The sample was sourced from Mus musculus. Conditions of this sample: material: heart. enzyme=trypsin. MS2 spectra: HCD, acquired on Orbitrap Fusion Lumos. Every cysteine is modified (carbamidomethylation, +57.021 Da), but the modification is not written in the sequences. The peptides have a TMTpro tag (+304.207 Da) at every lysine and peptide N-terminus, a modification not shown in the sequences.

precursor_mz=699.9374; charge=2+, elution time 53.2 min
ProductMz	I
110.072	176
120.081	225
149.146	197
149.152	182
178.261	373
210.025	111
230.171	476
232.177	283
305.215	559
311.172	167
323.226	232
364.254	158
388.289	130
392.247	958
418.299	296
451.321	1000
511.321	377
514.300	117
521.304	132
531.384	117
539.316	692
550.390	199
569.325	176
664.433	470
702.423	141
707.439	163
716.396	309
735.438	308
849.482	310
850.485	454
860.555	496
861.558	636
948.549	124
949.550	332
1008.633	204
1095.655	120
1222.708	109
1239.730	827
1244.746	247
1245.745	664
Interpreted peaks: [(451.321, "y1"), (550.390, "y2"), (664.433, "y3"), (860.555, "y5"), (392.247, "b1"), (539.316, "b2"), (735.438, "b4"), (849.482, "b5"), (948.549, "b6"), (521.304, "b2-H2O"), (364.254, "a1"), (511.321, "a2"), (707.439, "a4"), (311.172, "internal PVN"), (120.081, "immonium F"), (305.215, "tag ion")]
Proposed peptide: SFPVNVK
Confidence in the match: almost certain
Chemical formula: C53[13C]14H109N11[15N]4O16 | Calculated monoisotopic mass: 1397.8528 Da | Precursor error: +5.3 ppm | Bond coverage: 5 of 6 | Residues whose order the peaks leave open: P3-V4